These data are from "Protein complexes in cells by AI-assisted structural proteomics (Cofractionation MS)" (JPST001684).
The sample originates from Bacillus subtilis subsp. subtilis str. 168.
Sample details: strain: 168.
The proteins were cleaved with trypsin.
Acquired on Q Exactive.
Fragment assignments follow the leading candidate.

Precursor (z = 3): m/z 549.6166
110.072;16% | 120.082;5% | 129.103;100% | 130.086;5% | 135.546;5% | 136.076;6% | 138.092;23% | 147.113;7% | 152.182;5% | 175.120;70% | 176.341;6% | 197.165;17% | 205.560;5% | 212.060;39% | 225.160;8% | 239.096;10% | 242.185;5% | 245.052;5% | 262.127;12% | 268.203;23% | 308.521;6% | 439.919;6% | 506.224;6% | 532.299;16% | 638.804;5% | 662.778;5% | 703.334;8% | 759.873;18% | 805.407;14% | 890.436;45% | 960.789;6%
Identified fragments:
| m/z | ion |
|---|---|
| 175.12 | y1 +R |
| 506.22 | y4 +ESD |
| 890.44 | y7 +LRD |
| 638.80 | y11++ |
| 703.33 | y12++ +E |
| 759.87 | y13++ +I |
| 242.19 | b2 +KI |
| 225.16 | b2-NH3 |
Rank 1: KIEGITDLRDESDR
Match probability: 90%
Modifications: none
Precursor mass error: +0.5 ppm
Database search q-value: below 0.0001
Source protein: DNA gyrase subunit A (gyrA, P05653)
Organism: Bacillus subtilis